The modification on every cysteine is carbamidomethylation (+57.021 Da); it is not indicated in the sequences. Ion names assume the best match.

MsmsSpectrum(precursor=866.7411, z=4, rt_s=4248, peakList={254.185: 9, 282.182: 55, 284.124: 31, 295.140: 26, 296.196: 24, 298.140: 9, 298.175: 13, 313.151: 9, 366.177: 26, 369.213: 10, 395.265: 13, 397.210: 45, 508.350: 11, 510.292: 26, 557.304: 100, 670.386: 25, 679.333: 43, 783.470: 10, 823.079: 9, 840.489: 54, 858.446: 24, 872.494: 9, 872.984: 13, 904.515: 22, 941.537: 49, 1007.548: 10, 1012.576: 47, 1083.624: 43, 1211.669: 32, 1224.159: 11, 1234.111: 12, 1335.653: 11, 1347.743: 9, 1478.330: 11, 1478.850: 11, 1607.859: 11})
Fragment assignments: 557.30 (y5); 670.39 (y6); 783.47 (y7); 840.49 (y8); 941.54 (y9); 1012.58 (y10); 1083.62 (y11); 1211.67 (y12); 1607.86 (y16); 1224.16 (y24^2); 397.21 (b4); 510.29 (b5); 298.18 (a3); 369.21 (a4); 282.18 (int PAI); 284.12 (int DPA); 296.20 (int PVV); 298.14 (int PEA); 395.27 (int PVVV); 508.35 (int PVVVL)
Ranked matches: {"IDPAIPVVVLSTAHPAKFPEAVQAATGLLPSTPR": "90%"}
PTMs: none
Molecular formula: C159H259N41O45
Mass error: +3.3 ppm
Bond coverage: 12 of 33
Measured neutral mass: 3462.935 Da
Order taken from the database: I1-A4, P6-L10, S11-F18, P19-V22, P30-R34

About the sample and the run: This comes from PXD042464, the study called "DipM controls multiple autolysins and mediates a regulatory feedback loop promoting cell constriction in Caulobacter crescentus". The specimen is from Caulobacter vibrioides. Enzyme used for proteolysis: trypsin. MS2 spectra: HCD, acquired on Q Exactive Plus.